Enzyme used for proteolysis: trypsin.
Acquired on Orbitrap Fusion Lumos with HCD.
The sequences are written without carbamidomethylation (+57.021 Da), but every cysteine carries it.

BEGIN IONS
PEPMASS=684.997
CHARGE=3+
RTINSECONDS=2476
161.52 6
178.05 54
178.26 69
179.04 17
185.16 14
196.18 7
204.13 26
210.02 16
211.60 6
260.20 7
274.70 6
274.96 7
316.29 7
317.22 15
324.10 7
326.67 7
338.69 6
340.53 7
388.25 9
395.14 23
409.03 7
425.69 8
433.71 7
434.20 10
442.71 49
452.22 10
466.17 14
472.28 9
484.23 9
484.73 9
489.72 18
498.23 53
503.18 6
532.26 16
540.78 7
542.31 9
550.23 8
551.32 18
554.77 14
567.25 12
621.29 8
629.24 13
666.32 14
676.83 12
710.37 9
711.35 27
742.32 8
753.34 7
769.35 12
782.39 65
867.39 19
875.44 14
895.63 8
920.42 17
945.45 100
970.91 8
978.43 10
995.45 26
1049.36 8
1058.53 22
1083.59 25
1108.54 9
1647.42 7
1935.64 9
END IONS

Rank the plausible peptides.
1. KDHADVSNQLYACYAIGK (near certain)

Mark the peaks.
204.13: y(2)
317.22: y(3)
324.10: internal-CY
388.25: y(4)
395.14: internal-YAC
425.69: b(8)-NH3++
434.20: b(8)++
452.22: b(4)
466.17: internal-ACYA
489.72: b(9)-NH3++
498.23: b(9)++
550.23: b(5)-NH3
551.32: y(5)
554.77: b(10)++
567.25: b(5)
666.32: b(6)
711.35: y(6)
753.34: b(7)
782.39: y(7)
867.39: b(8)
945.45: y(8)
978.43: b(9)-NH3
995.45: b(9)
1058.53: y(9)
1108.54: b(10)